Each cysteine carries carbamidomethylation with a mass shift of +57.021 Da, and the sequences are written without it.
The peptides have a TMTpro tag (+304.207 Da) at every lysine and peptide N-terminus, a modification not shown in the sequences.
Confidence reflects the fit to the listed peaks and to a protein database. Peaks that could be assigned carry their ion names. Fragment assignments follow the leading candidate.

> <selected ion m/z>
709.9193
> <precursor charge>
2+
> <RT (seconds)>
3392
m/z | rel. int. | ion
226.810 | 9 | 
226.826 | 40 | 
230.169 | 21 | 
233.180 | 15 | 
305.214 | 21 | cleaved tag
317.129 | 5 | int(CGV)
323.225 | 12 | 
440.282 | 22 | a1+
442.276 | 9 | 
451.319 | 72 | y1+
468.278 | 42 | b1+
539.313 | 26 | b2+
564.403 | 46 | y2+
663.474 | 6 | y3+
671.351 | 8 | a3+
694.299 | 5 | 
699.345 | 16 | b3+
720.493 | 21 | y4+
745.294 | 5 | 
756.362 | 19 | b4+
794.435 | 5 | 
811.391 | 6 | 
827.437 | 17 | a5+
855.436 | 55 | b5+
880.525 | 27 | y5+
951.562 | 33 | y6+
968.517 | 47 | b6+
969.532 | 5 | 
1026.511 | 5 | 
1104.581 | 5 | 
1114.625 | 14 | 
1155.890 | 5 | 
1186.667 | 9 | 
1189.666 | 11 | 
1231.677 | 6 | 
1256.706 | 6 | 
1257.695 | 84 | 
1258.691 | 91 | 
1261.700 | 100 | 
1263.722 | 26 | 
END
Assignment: YACGVIK, confident
Theoretical neutral mass: 1417.8249 Da
Mass error: -0.6 ppm
Bond coverage: 6 of 6
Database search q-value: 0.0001
Order not fixed by the main ion series: none

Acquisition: Proteins were digested with trypsin. The data come from Orbitrap Fusion Lumos.